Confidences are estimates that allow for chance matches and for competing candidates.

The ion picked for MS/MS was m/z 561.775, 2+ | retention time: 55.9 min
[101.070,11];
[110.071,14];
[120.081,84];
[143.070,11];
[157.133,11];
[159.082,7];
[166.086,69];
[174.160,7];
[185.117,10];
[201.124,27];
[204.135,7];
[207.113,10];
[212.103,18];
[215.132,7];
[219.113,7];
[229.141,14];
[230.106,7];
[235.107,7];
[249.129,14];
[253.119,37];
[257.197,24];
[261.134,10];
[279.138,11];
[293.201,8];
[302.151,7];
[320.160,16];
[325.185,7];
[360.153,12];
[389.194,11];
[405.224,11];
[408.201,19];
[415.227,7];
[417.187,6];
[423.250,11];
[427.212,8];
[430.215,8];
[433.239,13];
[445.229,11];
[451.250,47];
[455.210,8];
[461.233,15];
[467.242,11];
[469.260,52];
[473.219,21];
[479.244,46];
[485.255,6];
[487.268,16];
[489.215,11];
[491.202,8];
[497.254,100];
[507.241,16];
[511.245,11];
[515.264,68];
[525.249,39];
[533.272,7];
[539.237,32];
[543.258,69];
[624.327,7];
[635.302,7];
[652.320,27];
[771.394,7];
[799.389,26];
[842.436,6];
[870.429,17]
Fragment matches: 166.086 y1, 253.119 y2, 408.201 b4, 539.237 b5, 652.320 b6, 799.389 b7, 870.429 b8, 235.107 y2-H2O, 467.242 y8-H2O^2+, 635.302 b6-NH3, 427.212 b8-NH3^2+, 511.245 a5, 624.327 a6, 771.394 a7, 842.436 a8, 110.071 H immonium, 120.081 F immonium
Candidates:
- NGVHMIFASF [almost certain, 99%]
Mods: none; Share of listed intensity explained: 31%; Order not fixed by the main ion series: N1-H4

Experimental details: Proteins were proteolysed with trypsin.